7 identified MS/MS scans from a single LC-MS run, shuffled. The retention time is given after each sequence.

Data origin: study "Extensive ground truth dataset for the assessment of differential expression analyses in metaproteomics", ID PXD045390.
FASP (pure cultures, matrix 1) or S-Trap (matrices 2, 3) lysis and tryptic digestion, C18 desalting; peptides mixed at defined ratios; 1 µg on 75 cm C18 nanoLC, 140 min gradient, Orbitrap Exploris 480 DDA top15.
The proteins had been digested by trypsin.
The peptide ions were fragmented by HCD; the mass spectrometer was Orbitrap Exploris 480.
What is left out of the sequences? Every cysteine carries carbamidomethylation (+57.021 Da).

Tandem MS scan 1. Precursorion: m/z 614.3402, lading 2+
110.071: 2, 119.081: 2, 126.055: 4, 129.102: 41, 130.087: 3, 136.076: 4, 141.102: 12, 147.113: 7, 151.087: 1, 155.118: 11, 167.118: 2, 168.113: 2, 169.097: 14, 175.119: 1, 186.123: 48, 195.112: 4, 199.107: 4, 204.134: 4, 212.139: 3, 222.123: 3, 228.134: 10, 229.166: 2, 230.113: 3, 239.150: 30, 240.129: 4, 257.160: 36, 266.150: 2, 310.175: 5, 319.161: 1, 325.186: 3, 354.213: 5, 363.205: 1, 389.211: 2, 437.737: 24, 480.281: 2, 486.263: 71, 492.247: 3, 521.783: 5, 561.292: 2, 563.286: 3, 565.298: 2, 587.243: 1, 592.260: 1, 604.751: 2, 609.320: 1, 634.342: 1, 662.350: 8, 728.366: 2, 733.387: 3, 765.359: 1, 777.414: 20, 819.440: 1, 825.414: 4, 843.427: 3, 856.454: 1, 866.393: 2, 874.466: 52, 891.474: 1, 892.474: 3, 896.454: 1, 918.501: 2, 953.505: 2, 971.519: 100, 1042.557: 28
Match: GKAPPPAEAVYK (very strong)
Fragment assignments: y9+ = 971.519, y9++ = 486.263, y8+ = 874.466, b2+ = 186.123, y1-H2O+ = 129.102, b3+ = 257.160, b3-H2O+ = 239.150, y10+ = 1042.557, y8++ = 437.737, y7+ = 777.414, b2-NH3+ = 169.097, y6-H2O+ = 662.350, y1+ = 147.113, b4+ = 354.213, y2+ = 310.175, y10++ = 521.783, int. PP = 195.112, imm Y = 136.076, int. PPPAEA = 563.286, y1-NH3+ = 130.087, int. PPPAE = 492.247, y9-H2O+ = 953.505, int. PPAEAV = 565.298, y7++ = 389.211, b10+ = 918.501, y4+ = 480.281, b6-NH3++ = 266.150, b2-H2O+ = 168.113, int. PP-CO = 167.118, a3+ = 229.166, b9+ = 819.440, int. APPP = 363.205, y5+ = 609.320, y8-H2O+ = 856.454
Eluted at 40.5 min

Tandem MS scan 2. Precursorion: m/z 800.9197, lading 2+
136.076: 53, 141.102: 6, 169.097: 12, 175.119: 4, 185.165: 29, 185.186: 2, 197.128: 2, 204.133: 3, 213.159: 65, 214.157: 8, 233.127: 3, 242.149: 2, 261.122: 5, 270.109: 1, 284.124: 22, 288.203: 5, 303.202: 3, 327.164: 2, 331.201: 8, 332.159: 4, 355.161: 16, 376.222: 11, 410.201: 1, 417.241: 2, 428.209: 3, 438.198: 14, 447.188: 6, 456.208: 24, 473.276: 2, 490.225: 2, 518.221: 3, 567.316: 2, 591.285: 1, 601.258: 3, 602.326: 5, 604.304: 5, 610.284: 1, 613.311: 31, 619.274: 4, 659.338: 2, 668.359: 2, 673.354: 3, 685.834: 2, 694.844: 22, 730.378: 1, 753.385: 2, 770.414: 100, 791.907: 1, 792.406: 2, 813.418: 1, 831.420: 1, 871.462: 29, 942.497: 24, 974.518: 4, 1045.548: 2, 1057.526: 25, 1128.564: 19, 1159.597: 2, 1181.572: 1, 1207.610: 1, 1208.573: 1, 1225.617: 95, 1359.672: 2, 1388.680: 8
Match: VLYPADATPAGQELR (very strong)
Fragment assignments: y7+ = 770.414, y12+ = 1225.617, b2+ = 213.159, imm Y = 136.076, y12++ = 613.311, y8+ = 871.462, a2+ = 185.165, y10+ = 1057.526, int. PADAT = 456.208, y9+ = 942.497, y13++ = 694.844, int. PAD = 284.124, y11+ = 1128.564, int. PADA = 355.161, int. PA = 169.097, b3+ = 376.222, y13+ = 1388.680, int. PA-CO = 141.102, int. YPAD = 447.188, y12-H2O++ = 604.304, y2+ = 288.203, int. YP = 261.122, y5+ = 602.326, y1+ = 175.119, int. YPA = 332.159, int. YP-CO = 233.127, y3+ = 417.241, y13-H2O++ = 685.834, int. TPAG = 327.164, p-NH3++ = 792.406, b6+ = 659.338, b4+ = 473.276, y7-NH3+ = 753.385, p-H2O++ = 791.907, b8-H2O+ = 813.418, b8+ = 831.420, b7+ = 730.378, y12-H2O+ = 1207.610
Probably co-isolated: QIAENAGDEASIVVGK/2 at m/z 800.91, with y2+ = 204.133, b2+ = 242.149, y3+ = 303.202, y10+ = 974.518, y11+ = 1045.548, y12+ = 1159.597, y14+ = 1359.672
Eluted at 77.9 min

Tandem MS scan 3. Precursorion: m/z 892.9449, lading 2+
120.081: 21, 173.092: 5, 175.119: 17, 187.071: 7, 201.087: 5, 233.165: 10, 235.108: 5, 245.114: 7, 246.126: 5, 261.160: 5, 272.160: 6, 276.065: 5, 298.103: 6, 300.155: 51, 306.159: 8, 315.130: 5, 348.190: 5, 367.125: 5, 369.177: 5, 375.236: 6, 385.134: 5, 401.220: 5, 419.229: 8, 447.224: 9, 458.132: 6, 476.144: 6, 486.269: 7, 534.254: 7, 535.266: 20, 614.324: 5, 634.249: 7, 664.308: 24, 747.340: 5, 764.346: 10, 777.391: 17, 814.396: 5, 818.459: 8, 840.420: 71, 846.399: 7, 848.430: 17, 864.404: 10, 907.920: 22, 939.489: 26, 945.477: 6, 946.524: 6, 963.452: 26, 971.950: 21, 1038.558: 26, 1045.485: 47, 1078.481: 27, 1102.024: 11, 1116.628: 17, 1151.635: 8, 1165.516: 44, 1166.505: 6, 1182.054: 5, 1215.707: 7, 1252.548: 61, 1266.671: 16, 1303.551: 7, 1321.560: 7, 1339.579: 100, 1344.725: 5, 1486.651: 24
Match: SM[Oxidation]NGLDIVVPEGAPVDR (very strong)
Fragment assignments: y8+ = 840.420, y9+ = 939.489, y10+ = 1038.558, y1+ = 175.119, y12+ = 1266.671, y11+ = 1151.635, y4+ = 486.269, b6+ = 634.249, b8+ = 846.399, b9+ = 945.477, y6+ = 614.324, b7+ = 747.340
Probably co-isolated: ADLFSSSDDALECTVR/2 at m/z 893.40, with b2+ = 187.071, b3+ = 300.155, y3+ = 375.236, b4+ = 447.224, b5+ = 534.254, y4+ = 535.266, y5+ = 664.308, y6+ = 777.391, y7+ = 848.430, y8+ = 963.452, y9+ = 1078.481, y10+ = 1165.516, y11+ = 1252.548, y12+ = 1339.579, y13+ = 1486.651
Eluted at 96.7 min

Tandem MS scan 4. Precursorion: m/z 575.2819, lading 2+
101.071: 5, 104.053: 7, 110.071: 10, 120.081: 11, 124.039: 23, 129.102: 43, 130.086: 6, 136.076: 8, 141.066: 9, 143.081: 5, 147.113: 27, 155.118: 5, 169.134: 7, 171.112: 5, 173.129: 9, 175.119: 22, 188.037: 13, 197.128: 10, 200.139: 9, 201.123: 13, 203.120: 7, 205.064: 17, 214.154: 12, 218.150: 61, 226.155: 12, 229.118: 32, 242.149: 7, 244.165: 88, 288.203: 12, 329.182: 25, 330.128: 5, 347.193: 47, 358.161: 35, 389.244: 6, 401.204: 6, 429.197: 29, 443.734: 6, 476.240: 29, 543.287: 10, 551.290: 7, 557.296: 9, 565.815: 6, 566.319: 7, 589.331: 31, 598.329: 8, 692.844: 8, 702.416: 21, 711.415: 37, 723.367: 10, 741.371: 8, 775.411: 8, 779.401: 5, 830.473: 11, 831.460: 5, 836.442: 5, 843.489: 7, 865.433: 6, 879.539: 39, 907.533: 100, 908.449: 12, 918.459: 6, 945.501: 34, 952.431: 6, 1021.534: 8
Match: GM[Oxidation]DQLLETAR (very strong)
Fragment assignments: y8+ = 945.501, y5+ = 589.331, y1+ = 175.119, y6+ = 702.416, b2+ = 205.064, y7+ = 830.473, p-CH4SO++ = 543.287, b2-CH4SO+ = 141.066, imm M = 104.053, imm Q = 101.071
Eluted at 60.7 min

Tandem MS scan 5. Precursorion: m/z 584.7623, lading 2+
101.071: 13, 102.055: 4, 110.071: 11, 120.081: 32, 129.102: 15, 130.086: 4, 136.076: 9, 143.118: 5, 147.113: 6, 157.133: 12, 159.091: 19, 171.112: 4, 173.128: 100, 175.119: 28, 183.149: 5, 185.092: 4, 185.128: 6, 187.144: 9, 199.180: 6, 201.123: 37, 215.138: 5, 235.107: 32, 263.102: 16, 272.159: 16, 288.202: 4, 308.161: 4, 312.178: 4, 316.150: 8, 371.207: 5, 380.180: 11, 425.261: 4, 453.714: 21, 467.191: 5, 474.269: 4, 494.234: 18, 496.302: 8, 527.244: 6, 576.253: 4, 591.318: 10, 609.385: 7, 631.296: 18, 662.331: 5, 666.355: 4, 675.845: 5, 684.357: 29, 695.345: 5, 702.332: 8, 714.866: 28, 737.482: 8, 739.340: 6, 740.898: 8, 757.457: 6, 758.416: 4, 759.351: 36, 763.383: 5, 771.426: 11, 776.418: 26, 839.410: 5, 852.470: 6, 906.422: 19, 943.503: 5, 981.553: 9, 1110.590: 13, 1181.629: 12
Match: DFFGAHGFDR (very strong)
Fragment assignments: y7+ = 759.351, a2+ = 235.107, imm F = 120.081, y1+ = 175.119, y8++ = 453.714, y8+ = 906.422, y5+ = 631.296, y4+ = 494.234, b2+ = 263.102, imm H = 110.071, y7++ = 380.180, y6+ = 702.332, y5++ = 316.150, y9++ = 527.244, b4+ = 467.191, p-NH3++ = 576.253
Probably co-isolated: TVAIWAEEDKLALHR/3 at m/z 584.65, with b2+ = 201.123, b3+ = 272.159, y2+ = 312.178, y3+ = 425.261, y4+ = 496.302, y5+ = 609.385, y9+ = 1110.590, y10+ = 1181.629
Eluted at 77.7 min

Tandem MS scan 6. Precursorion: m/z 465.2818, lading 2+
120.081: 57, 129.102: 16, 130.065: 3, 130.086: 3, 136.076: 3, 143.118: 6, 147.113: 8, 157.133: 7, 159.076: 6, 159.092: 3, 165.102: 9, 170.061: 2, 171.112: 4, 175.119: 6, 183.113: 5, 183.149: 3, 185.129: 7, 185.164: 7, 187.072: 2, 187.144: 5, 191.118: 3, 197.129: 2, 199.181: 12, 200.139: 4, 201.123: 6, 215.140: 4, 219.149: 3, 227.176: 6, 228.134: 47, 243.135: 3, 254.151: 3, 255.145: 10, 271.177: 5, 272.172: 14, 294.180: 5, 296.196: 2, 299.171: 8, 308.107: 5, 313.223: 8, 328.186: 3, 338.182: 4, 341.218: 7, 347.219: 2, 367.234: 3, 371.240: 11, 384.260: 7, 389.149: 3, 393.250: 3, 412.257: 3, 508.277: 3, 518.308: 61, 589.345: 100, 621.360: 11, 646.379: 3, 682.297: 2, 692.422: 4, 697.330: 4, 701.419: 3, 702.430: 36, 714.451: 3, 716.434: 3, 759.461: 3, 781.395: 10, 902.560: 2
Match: GGLLAFVPR (very strong)
Fragment assignments: y5+ = 589.345, y4+ = 518.308, imm F = 120.081, b3+ = 228.134, y6+ = 702.430, y2+ = 272.172, int. LL-CO = 199.181, y3+ = 371.240, y2-NH3+ = 255.145, a4+ = 313.223, int. LA-CO = 157.133, int. LA = 185.129, a5+ = 384.260, b4+ = 341.218, int. GL-CO = 143.118, y1+ = 175.119, int. LL = 227.176, a3+ = 200.139, int. GL = 171.112, b5+ = 412.257, int. VP = 197.129
Probably co-isolated: FCLDVFK/2 at m/z 464.73, with y1+ = 147.113, y2+ = 294.180, b2+ = 308.107, y3+ = 393.250, y4+ = 508.277, y5+ = 621.360, y6+ = 781.395
Eluted at 96.5 min

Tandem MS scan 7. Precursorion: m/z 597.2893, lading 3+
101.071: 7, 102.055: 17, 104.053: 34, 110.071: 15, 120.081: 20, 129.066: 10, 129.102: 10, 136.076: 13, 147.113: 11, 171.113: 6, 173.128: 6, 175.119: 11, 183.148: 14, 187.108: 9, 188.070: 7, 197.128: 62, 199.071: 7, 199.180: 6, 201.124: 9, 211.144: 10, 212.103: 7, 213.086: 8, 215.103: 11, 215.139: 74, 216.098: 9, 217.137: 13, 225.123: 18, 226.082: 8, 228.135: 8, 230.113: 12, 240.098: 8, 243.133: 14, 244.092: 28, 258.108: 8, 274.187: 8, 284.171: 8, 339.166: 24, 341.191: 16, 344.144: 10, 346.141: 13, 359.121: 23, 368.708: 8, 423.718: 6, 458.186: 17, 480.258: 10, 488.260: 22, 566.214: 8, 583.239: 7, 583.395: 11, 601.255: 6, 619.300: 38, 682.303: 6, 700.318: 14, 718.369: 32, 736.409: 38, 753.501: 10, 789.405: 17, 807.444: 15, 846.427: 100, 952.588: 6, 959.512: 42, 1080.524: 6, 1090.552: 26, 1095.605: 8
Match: ELNEDVMLGAVMFGHK (very strong)
Fragment assignments: y8+ = 846.427, a2+ = 215.139, y9+ = 959.512, y5+ = 619.300, imm M = 104.053, y6+ = 718.369, int. NE = 244.092, y10+ = 1090.552, b3-H2O+ = 339.166, int. NED = 359.121, y4+ = 488.260, imm F = 120.081, b2-H2O+ = 225.123, y7+ = 789.405, a1+ = 102.055, int. NEDV = 458.186, y3+ = 341.191, imm H = 110.071, b2+ = 243.133, b6+ = 700.318, int. DVM = 346.141, y1+ = 147.113, int. DV = 215.103, y9++ = 480.258, y1-H2O+ = 129.102, int. GA = 129.066, int. EDV = 344.144, int. DV-CO = 187.108, int. NE-CO = 216.098, int. NE-H2O = 226.082, int. LN = 228.135, y2+ = 284.171, int. GA-CO = 101.071, b5-H2O+ = 583.239, y8++ = 423.718, int. LG = 171.113, b6-H2O+ = 682.303
Eluted at 109.2 min